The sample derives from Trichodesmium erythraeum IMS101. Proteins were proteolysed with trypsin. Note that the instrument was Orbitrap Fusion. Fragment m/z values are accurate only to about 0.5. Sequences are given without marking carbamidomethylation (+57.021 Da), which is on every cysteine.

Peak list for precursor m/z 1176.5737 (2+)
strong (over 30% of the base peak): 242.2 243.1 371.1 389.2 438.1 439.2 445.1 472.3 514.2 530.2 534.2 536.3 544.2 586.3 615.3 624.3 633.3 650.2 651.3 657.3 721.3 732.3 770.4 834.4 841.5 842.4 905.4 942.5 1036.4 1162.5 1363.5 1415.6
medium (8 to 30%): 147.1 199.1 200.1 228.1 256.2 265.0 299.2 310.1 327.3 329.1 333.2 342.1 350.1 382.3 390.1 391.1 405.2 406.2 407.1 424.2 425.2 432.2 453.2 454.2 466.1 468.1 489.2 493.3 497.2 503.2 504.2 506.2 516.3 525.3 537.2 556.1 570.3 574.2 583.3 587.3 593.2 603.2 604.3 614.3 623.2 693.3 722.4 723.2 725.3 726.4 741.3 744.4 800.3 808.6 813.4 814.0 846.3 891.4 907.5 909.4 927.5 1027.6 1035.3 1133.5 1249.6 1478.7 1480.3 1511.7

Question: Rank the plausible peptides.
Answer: GALEYLNLDNSQEAIANM(ox)LEK - 99%

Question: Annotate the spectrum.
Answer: 147.1 y_1, 242.2 b_3, 371.1 b_4, 389.2 y_3, 506.2 a_5, 516.3 b_5-H2O, 534.2 b_5, 536.3 y_4, 650.2 y_5, 721.3 y_6, 722.4 y_6 M+1, 744.4 b_7-NH3, 834.4 y_7, 846.3 a_8, 905.4 y_8, 1162.5 y_10, 1249.6 y_11, 1363.5 y_12, 1478.7 y_13